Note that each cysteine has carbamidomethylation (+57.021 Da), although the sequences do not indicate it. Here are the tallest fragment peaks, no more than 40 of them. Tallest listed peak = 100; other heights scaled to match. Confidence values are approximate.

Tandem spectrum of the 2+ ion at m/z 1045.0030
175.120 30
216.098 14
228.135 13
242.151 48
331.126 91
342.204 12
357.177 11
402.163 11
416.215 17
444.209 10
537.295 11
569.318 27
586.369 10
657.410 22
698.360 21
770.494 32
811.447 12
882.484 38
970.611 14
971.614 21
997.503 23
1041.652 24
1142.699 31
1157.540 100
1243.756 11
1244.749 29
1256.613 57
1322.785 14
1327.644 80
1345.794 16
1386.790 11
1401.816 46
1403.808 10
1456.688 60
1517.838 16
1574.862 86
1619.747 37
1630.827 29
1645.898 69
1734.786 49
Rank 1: GALLDYEAVCDALESGHLR (99%)
Modifications: only the fixed ones
Elemental formula: C89H141N25O31S
Theoretical neutral mass: 2087.9946 Da
Precursor error: -1.5 ppm
Explained intensity: 47%
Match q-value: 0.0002
Neutral mass: 2087.991 Da
Fragment matches: 1157.540 [y10]; 1327.644 [y12]; 1456.688 [y13]; 1256.613 [y11]; 1734.786 [y15]; 242.151 [b3]; 882.484 [y8]; 1619.747 [y14]; 175.120 [y1]; 569.318 [y5]; 997.503 [y9]; 698.360 [y6]; 342.204 [internal LLD]; 811.447 [y7]

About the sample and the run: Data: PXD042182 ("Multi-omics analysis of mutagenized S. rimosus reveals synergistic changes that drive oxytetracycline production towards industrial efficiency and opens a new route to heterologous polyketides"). This one is from Streptomyces rimosus subsp. rimosus. Recorded for this sample: material: cells. The digestion used trypsin. The instrument used was Q Exactive HF. The software merged each recognised isotope cluster into one peak at charge 1.